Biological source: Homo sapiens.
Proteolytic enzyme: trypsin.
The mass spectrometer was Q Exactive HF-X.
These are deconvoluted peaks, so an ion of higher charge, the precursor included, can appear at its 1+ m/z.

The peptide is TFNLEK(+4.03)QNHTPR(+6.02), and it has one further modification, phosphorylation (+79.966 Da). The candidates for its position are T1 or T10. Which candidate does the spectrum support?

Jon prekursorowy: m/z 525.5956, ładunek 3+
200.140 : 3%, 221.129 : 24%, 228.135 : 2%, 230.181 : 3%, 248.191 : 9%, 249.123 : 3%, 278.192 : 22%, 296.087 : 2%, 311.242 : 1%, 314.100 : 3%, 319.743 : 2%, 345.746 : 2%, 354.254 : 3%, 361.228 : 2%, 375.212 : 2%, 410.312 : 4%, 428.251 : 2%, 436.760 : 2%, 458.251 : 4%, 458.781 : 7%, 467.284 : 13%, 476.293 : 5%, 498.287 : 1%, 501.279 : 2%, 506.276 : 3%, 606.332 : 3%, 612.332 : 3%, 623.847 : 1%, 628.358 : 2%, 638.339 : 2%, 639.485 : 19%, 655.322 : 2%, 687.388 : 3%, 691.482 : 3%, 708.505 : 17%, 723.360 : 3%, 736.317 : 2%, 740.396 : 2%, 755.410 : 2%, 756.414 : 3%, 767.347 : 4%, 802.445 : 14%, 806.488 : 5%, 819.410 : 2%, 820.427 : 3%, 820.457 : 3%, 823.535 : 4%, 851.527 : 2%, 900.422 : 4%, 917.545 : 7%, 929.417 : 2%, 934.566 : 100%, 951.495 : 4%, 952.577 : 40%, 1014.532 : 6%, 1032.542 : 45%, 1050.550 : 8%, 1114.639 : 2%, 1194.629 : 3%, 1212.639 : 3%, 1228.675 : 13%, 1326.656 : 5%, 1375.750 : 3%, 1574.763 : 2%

The modification is located at T10, i.e. TFNLEK(+4.03)QNHT(+79.97)PR(+6.02). When tested against b2 at 249.123 and y10 at 1326.656, the placement at T10 holds and the placement at T1 does not.

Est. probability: 99%
Assignments:
| m/z | ion |
|---|---|
| 221.129 | a2 |
| 249.123 | b2 |
| 278.192 | y2 |
| 361.228 | y3-H3PO4 |
| 436.760 | y7-H3PO4 2+ |
| 498.287 | y4-H3PO4 |
| 501.279 | y8-H3PO4 2+ |
| 612.332 | y5-H3PO4 |
| 655.322 | y10-NH3 2+ |
| 740.396 | y6-H3PO4 |
| 1114.639 | y9-H3PO4 |
| 1228.675 | y10-H3PO4 |
| 1326.656 | y10 |
| 1375.750 | y11-H3PO4 |
| 1574.763 | precursor |